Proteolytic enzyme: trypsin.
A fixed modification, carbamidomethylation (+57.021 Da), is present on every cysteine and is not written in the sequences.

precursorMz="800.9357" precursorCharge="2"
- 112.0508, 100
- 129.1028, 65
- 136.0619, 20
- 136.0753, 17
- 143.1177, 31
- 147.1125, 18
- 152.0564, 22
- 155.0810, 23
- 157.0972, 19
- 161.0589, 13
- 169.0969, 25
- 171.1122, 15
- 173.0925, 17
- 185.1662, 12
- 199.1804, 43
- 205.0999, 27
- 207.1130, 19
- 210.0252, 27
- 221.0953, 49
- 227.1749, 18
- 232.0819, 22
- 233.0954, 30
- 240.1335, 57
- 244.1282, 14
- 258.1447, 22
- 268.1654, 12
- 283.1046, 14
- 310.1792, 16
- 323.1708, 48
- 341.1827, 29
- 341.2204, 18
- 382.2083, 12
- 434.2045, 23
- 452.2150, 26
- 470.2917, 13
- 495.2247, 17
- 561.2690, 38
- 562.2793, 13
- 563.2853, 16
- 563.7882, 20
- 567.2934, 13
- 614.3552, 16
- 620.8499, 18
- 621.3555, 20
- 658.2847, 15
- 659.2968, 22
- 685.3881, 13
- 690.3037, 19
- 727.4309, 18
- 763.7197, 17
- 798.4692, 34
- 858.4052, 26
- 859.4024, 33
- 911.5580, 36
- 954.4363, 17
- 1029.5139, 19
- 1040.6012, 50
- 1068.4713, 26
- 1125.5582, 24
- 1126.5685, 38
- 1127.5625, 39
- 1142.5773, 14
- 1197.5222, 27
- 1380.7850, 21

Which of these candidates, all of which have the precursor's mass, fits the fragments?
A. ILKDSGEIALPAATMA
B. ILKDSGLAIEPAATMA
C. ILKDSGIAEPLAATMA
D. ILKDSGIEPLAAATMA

Choice B, ILKDSGLAIEPAATMA. The counts of b and y ions that match are 7 for A, 11 for B, 7 for C and 6 for D.

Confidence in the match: near certain
Peak assignments:
221.10 y2
561.27 y6
690.30 y7
227.17 b2
470.29 b4
614.36 b6
727.43 b7
798.47 b8
911.56 b9
1040.60 b10
1380.79 b14
199.18 a2
240.13 PAA internal
244.13 AAT internal
258.14 SGL internal
341.18 PAAT internal